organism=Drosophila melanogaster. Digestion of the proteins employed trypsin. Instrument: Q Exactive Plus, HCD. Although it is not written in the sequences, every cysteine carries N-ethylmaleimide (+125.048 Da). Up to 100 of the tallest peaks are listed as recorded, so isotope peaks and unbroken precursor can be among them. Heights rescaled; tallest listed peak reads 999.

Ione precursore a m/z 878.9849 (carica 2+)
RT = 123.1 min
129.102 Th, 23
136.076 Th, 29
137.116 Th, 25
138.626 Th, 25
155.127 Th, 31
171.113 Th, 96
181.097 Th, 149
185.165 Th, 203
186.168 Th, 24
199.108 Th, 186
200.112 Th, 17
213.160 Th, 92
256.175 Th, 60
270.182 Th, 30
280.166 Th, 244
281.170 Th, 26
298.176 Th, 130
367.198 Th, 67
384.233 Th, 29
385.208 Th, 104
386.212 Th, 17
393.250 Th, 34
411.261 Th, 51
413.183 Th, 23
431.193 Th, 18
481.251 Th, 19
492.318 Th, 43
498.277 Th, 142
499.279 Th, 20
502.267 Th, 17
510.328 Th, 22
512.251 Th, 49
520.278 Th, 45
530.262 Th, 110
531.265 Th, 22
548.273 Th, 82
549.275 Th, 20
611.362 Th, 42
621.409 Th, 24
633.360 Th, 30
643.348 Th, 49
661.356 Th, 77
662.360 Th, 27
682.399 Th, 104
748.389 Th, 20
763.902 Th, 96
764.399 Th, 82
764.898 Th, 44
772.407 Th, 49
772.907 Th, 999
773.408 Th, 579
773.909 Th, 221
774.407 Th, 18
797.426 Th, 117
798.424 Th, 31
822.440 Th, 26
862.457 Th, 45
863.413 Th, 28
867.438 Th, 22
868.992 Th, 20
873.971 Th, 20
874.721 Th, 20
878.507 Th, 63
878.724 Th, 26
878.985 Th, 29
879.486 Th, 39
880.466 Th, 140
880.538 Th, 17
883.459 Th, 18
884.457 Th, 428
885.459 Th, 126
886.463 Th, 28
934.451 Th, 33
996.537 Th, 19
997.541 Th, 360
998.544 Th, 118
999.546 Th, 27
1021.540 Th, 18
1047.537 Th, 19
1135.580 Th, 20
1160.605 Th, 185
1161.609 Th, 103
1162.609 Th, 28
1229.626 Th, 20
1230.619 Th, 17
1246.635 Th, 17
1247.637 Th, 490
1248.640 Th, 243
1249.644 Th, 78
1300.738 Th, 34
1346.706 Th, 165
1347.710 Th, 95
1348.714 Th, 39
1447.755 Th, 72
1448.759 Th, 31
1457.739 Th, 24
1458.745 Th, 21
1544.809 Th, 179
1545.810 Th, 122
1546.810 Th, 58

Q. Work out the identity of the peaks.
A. immonium Y at 136.076; y_1-H2O at 137.116; y_1 at 155.127; internal PT-CO at 171.113; internal PT-H2O at 181.097; a_2 at 185.165; a_2 iso1 at 186.168; internal PT at 199.108; internal PT iso1 at 200.112; b_2 at 213.160; y_2 at 256.175; internal VPT-H2O at 280.166; internal VPT-H2O iso1 at 281.170; internal VPT at 298.176; y_3 at 384.233; internal PTVS at 385.208; internal PTVS iso1 at 386.212; b_4-H2O at 393.250; b_4 at 411.261; y_4-NH3 at 481.251; b_5-H2O at 492.318; y_4 at 498.277; y_4 iso1 at 499.279; b_5 at 510.328; internal PTVSY at 548.273; internal PTVSY iso1 at 549.275; y_5 at 611.362; internal PTVSYI at 661.356; internal PTVSYI iso1 at 662.360; y_6 at 682.399; y_14-H2O 2+ at 763.902; y_14-H2O 2+ iso1 at 764.399; y_14-H2O 2+ iso2 at 764.898; y_14 2+ at 772.907; y_14 2+ iso1 at 773.408; y_14 2+ iso2 at 773.909; y_14 2+ iso3 at 774.407; y_7 at 797.426; y_7 iso1 at 798.424; y_15 2+ at 822.440; y_8-NH3 at 867.438; p 2+ at 878.985; p 2+ iso1 at 879.486; y_8 at 884.457; y_8 iso1 at 885.459; y_8 iso2 at 886.463; y_9 at 997.541; y_9 iso1 at 998.544; y_9 iso2 at 999.546; y_10 at 1160.605; y_10 iso1 at 1161.609; y_10 iso2 at 1162.609; y_11-H2O at 1229.626; y_11 at 1247.637; y_11 iso1 at 1248.640; y_11 iso2 at 1249.644; y_12 at 1346.706; y_12 iso1 at 1347.710; y_12 iso2 at 1348.714; y_13 at 1447.755; y_13 iso1 at 1448.759; y_14 at 1544.809; y_14 iso1 at 1545.810; y_14 iso2 at 1546.810

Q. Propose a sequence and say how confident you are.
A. LVPTVSYISDAINQTK[+8.0142]
Certainty: confident